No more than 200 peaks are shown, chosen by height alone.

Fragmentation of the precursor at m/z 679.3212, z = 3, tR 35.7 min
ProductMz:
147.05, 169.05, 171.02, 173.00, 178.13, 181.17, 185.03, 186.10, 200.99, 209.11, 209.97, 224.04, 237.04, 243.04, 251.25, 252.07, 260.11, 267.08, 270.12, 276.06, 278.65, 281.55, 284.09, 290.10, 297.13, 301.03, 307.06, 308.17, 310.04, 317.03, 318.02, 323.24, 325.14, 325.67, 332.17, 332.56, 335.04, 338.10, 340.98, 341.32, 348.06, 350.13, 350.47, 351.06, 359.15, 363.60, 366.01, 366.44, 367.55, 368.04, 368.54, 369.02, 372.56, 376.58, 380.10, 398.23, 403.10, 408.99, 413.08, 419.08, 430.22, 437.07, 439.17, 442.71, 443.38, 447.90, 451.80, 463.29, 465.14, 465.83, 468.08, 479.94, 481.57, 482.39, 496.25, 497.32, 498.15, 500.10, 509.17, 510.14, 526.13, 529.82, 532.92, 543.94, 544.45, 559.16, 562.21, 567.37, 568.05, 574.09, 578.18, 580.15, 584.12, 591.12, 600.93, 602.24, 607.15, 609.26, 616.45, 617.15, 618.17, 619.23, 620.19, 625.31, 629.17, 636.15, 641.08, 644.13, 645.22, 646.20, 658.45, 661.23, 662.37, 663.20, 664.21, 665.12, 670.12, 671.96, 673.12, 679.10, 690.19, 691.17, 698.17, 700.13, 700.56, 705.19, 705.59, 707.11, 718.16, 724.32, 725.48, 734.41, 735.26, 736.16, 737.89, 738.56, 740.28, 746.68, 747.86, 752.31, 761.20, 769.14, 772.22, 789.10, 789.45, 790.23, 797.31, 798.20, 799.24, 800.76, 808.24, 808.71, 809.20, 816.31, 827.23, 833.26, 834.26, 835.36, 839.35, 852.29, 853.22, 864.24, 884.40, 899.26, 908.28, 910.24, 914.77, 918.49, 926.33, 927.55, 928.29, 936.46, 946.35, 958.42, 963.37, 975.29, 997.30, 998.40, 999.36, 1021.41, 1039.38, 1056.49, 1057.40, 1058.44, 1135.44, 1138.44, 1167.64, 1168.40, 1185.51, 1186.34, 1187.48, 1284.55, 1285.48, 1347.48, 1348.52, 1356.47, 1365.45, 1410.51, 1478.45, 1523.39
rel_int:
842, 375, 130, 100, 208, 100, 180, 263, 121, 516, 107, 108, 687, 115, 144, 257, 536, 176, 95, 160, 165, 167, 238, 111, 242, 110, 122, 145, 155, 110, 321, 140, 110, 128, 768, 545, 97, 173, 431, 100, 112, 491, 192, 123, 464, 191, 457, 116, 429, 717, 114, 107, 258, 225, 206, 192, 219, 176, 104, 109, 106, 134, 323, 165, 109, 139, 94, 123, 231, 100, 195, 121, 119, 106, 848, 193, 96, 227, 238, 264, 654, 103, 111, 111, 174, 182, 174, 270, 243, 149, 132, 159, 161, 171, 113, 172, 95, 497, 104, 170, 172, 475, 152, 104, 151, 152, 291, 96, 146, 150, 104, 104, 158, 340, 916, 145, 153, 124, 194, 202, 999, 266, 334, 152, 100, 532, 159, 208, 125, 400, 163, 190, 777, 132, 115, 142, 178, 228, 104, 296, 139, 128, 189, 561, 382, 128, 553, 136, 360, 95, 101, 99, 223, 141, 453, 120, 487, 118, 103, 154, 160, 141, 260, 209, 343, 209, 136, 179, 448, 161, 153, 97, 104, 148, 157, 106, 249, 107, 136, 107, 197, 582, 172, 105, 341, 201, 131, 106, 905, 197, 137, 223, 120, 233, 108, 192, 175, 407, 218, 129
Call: (+57.02)-QQTEHAVEGDC(+57.02)DIHVLK
Estimated probability: 75%
Competing matches: none
Fragment ions: y1 147.05; y2 260.11; y3 359.15; y4 496.25; y5 609.26; y6 724.32; y7 884.40; y8 999.36; y9 1056.49; y10 1185.51; y11 1284.55; y16^2 926.33; b1 186.10; b6 752.31; b14^2 839.35; b4-H2O 526.13; b5-H2O 663.20; b5-NH3 664.21; b6-NH3 735.26; y4 iso1 497.32; b5-NH3 iso1 665.12; y6 iso1 725.48; b6-NH3 iso1 736.16; y9 iso1 1057.40; y10 iso1 1186.34; y11 iso1 1285.48

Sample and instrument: The peptides result from digestion with trypsin. Precursor fragmentation: HCD. Fragment masses are of low resolution, good to about 0.5 m/z.